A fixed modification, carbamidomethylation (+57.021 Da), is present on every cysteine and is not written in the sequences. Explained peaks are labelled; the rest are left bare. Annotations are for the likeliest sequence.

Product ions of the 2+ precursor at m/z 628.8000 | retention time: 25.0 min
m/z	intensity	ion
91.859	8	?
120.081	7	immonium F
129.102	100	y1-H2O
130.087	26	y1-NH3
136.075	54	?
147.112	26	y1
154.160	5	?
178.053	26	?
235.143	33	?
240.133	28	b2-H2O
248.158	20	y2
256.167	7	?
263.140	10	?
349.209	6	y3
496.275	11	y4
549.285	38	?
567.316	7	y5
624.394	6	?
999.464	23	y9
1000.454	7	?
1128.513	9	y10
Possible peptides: {"KETTDDAFTTK": "99%"}
PTMs: none
Formula: C53H85N13O22
Monoisotopic mass: 1255.5932 Da
Error: -6.2 ppm
Matched intensity: 57%
Taxon: Saccharomyces cerevisiae
Neutral mass: 1255.585 Da
Order not fixed by the main ion series: T3-D6

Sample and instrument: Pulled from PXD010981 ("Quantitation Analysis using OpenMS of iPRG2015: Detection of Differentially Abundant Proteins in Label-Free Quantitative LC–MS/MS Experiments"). The sample is from Saccharomyces cerevisiae. Sample conditions: strain: S288c (ATCC 204508); material: tryptic digest of whole cells with spiked-in protein digests; spike-in mixture: sample 1. Digested with trypsin. The instrument was Q Exactive, and the fragmentation method was HCD.